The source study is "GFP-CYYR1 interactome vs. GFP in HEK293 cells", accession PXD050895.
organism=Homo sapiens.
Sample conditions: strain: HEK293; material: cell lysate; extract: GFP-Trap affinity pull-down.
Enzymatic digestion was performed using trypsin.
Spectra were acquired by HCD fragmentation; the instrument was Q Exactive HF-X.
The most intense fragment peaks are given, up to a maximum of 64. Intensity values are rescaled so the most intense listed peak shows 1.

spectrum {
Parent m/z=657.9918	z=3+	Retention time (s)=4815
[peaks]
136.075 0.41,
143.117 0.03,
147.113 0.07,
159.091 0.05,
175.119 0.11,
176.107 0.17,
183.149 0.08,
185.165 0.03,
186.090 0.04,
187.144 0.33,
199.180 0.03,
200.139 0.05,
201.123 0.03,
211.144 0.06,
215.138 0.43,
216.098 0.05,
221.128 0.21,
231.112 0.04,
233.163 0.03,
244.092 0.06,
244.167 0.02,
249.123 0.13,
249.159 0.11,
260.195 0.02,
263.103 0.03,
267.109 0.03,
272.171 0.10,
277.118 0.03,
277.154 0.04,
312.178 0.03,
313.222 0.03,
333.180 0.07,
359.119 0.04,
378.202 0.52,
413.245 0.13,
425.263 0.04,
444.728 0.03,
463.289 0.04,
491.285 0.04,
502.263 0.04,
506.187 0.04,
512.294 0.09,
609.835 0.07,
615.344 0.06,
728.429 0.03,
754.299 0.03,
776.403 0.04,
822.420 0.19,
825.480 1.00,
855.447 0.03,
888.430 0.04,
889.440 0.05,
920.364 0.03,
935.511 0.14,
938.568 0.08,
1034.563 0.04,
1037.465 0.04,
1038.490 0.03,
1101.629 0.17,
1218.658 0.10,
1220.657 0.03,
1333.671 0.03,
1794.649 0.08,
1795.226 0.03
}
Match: FTFDQDPSVLYFSIHR
Certainty: almost certain
Mods: none; Molecular formula: C93H130N22O26; Calculated mass: 1970.9527 Da; Precursor error: +0.5 ppm; Intensity explained: 29%; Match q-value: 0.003; Protein match: Protein deacetylase HDAC6 (HDAC6, Q9UBN7); Location: 262-277; Observed mass: 1970.954 Da; Peptide ends: one end was not made by the enzyme
Fragment ions: 175.12 (y1+); 312.18 (y2+); 425.26 (y3+); 512.29 (y4+); 822.42 (y6+); 935.51 (y7+); 1034.56 (y8+); 1218.66 (y10+); 609.84 (y10++); 1333.67 (y11+); 249.12 (b2+); 754.30 (b6+); 1037.47 (b9+); 231.11 (b2-H2O+); 920.36 (b8-H2O+); 221.13 (a2+); 359.12 (int. DQD); 506.19 (int. FDQD); 136.08 (immonium Y)